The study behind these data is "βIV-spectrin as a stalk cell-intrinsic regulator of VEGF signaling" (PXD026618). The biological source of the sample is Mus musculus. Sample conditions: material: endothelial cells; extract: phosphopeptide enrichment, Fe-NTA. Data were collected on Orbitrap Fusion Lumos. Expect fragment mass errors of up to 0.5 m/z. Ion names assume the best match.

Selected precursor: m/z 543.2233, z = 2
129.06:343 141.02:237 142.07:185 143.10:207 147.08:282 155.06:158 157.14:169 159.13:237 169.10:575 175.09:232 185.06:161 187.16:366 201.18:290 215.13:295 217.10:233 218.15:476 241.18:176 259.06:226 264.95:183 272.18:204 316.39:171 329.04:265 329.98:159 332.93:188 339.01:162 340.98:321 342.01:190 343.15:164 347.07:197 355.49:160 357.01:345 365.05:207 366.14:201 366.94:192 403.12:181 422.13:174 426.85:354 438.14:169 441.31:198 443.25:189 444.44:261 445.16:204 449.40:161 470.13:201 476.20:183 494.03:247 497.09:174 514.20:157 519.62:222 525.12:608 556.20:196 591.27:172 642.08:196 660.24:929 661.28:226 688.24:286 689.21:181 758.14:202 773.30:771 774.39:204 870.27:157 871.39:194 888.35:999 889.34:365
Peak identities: 147.08 y1; 218.15 y2; 347.07 y3; 476.20 y4; 591.27 y5; 758.14 y6; 871.39 y7; 215.13 b2; 129.06 y1-H2O; 660.24 y6-H3PO4; 773.30 y7-H3PO4; 888.35 y8-H3PO4; 187.16 a2; 661.28 y6-H3PO4 13C; 774.39 y7-H3PO4 13C; 889.34 y8-H3PO4 13C
Best candidate: VDLS(+79.97)DEEAK
Estimated probability: 99%
Formula: C41H69N10O22P
Error: -0.5 ppm
Backbone bonds with an ion: 7 of 8
Species: Mus musculus
Observed mass: 1084.432 Da
Residues whose order the peaks leave open: V1-D2